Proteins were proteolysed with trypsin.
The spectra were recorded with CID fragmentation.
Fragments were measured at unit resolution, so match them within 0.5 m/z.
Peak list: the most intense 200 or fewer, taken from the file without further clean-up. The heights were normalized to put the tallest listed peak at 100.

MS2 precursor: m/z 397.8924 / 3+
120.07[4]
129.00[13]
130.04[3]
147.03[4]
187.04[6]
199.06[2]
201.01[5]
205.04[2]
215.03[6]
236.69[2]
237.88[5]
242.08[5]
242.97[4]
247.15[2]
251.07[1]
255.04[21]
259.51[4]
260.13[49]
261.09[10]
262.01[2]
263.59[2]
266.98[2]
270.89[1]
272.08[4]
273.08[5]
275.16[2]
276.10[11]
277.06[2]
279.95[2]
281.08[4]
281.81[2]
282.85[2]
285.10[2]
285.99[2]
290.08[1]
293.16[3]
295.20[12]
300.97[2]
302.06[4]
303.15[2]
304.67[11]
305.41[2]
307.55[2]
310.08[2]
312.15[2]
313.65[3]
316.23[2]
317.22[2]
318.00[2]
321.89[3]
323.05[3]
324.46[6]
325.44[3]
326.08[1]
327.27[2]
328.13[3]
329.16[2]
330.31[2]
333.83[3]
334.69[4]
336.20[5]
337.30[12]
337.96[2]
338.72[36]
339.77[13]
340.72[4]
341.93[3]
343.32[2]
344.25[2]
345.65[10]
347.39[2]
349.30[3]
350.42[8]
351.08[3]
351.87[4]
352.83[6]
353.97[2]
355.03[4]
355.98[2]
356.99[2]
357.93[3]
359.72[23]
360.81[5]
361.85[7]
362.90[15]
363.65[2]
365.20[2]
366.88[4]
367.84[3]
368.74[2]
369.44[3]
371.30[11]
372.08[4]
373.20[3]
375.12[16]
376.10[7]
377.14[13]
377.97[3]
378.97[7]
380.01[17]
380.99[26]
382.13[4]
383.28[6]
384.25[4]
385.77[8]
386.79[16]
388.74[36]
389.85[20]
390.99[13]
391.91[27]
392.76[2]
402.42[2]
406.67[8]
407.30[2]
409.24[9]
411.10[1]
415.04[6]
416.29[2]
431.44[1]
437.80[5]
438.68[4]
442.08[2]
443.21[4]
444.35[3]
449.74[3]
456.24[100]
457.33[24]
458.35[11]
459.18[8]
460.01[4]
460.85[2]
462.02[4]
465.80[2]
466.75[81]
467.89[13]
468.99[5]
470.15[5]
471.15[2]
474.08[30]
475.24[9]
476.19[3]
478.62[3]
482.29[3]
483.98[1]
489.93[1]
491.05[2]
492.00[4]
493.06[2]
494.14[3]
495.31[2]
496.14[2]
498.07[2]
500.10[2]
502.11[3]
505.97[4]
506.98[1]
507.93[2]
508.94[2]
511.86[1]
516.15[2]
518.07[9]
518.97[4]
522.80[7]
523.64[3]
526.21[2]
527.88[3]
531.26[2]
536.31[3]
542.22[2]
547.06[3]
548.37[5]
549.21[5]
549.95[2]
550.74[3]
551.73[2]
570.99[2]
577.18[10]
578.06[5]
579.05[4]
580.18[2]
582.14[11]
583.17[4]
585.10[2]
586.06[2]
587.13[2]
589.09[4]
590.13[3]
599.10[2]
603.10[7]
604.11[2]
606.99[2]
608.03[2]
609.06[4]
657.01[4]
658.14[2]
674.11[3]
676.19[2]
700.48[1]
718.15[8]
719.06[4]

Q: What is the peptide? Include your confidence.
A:
  FKLEAEVDIK, 99%

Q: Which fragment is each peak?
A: y1-H2O at 129.00 | y2 at 260.13 | b2 at 276.10 | b5++ at 295.20 | b6++ at 359.72 | y3 at 375.12 | p-H2O+++ at 391.91 | b7++ at 409.24 | y4-H2O at 456.24 | y4-H2O M+1 at 457.33 | b8++ at 466.75 | y4 at 474.08 | y4 M+1 at 475.24 | b4 at 518.07 | b4 M+1 at 518.97 | b6 at 718.15 | b6 M+1 at 719.06

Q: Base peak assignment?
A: m/z 456.24 is identified as y4-H2O, representing the last 4 residues (VDIK), charge 1+ after loss of water.

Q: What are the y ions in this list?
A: y2, y3 and y4.